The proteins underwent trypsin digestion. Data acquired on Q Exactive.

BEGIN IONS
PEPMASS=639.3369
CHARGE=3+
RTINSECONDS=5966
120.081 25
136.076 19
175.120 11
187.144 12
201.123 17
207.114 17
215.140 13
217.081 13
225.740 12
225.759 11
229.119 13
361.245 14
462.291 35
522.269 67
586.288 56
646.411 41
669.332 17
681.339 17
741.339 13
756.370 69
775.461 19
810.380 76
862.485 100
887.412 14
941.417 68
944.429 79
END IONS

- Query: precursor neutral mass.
  1914.989 Da, where the mass equals 3 times (m/z − 1.00728).

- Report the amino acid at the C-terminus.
  Lysine (K).

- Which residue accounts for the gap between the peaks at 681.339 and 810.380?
  The gap equals 129.041 and corresponds to glutamate (E), which has a residue mass of 129.043.

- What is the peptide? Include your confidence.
  SHPPYVEMISEAITTLK
How sure: high, 90%
Competing matches: none

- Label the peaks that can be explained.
  imm Y (136.08), int IT-CO (187.14), int IS (201.12), int IT (215.14), int SE (217.08), int VE (229.12), y3 (361.25), y4 (462.29), int PPYVE (586.29), y6 (646.41), b6 (681.34), y7 (775.46), b7 (810.38), y8 (862.49), b8 (941.42)

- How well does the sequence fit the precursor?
  The theoretical value, m/z 639.3326, yields a relative error of +6.7 ppm.

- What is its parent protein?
  H15 domain-containing protein (LOC101245495, A0A3Q7I852), residues 19 to 35.